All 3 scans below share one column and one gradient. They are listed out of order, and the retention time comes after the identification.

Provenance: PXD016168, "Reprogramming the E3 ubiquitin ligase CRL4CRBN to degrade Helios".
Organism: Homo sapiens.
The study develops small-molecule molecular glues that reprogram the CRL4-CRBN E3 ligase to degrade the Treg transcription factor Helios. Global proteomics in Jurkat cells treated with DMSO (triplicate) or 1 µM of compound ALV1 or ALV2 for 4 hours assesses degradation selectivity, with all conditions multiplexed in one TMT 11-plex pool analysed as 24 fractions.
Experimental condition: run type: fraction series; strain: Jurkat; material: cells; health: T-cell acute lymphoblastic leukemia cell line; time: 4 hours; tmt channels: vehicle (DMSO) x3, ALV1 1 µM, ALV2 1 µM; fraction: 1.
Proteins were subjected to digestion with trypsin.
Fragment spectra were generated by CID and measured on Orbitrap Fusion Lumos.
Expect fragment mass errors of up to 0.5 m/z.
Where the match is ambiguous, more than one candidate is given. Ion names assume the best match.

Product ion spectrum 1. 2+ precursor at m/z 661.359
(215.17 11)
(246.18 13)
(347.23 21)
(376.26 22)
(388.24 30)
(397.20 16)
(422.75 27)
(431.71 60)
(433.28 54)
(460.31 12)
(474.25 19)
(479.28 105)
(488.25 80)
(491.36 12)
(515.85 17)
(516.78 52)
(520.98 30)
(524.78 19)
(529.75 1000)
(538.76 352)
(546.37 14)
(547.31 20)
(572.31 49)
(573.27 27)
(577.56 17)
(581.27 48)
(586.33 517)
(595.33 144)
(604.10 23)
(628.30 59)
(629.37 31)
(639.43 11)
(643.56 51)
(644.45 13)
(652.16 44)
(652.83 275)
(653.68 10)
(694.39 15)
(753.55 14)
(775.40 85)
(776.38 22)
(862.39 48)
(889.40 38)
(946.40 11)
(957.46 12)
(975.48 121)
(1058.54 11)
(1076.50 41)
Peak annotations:
y3	347.23
b4++	388.24
b5++	431.71
b2-NH3	474.25
b6-H2O++	479.28
b6++	488.25
b7-H2O++	529.75
b7++	538.76
b8-H2O++	586.33
b8++	595.33
b3	628.30
b3 isotope	629.37
b4	775.40
b4 isotope	776.38
b5	862.39
b6-H2O	957.46
b6	975.48
b7-H2O	1058.54
b7	1076.50
Candidate: [+229.1629]-FNHFSLTLN
Confidence in the match: 99%
tR = 131.7 min

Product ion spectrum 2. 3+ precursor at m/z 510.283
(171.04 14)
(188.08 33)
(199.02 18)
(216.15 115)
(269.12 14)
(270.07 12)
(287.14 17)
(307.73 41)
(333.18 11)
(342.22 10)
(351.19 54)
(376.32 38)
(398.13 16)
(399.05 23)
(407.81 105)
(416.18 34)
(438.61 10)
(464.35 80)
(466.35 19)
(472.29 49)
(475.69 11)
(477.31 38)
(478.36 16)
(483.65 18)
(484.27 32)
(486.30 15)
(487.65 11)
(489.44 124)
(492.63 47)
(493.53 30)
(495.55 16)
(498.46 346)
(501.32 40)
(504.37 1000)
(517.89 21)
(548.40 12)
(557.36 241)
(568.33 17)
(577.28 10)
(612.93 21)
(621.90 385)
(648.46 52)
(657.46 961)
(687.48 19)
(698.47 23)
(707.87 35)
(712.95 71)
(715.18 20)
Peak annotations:
a2	188.08
b2	216.15
y3++	307.73
y4++	351.19
y1	376.32
y5++	407.81
b4	416.18
y6++	464.35
y2	477.31
y2 isotope	478.36
precursor-H2O+++	504.37
y7++	557.36
y8++	621.90
y9++	657.46
y10++	707.87
b6	715.18
Candidate: NTAEWLLSHTK[+229.1629]
Confidence in the match: 99%
tR = 81.4 min

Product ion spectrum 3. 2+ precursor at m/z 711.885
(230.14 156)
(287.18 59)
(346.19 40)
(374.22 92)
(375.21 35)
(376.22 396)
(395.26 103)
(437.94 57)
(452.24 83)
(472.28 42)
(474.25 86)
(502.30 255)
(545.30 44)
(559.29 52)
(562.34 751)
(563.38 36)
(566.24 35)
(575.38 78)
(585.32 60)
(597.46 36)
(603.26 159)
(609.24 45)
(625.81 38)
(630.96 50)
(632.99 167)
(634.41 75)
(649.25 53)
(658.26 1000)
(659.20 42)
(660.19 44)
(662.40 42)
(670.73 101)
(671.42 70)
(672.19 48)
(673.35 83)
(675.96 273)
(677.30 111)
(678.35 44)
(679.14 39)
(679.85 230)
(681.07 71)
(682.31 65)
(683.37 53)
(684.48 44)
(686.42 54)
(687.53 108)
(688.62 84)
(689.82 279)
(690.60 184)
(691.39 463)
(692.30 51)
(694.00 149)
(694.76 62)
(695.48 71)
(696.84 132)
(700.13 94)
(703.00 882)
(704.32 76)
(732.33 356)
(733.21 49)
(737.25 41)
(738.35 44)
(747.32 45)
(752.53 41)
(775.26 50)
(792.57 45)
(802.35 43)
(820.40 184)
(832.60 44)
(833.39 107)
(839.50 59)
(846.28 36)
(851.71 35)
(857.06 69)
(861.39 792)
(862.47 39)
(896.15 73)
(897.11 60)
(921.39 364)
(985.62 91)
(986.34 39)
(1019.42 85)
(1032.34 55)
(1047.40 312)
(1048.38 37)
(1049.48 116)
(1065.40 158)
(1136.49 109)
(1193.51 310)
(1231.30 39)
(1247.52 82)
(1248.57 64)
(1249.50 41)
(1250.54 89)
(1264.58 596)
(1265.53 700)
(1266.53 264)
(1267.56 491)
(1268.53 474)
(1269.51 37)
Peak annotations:
b1	287.18
a2	346.19
b2	374.22
y1	376.22
y5-H2O++	452.24
a3	474.25
b3	502.30
y2-NH3	545.30
y2	562.34
y2 isotope	563.38
b4-H2O	585.32
b4	603.26
y3-H2O	673.35
y3	691.39
y3 isotope	692.30
precursor-H2O++	703.00
a5	704.32
b5	732.33
b5 isotope	733.21
y4-H2O	802.35
y4	820.40
a6	833.39
b6	861.39
b6 isotope	862.47
y5	921.39
a7	1019.42
b7	1047.40
b7 isotope	1048.38
y6	1049.48
y7	1136.49
Candidate: [+229.1629]-GSQTEEWK[+229.1629]
Confidence in the match: 99%
tR = 31.1 min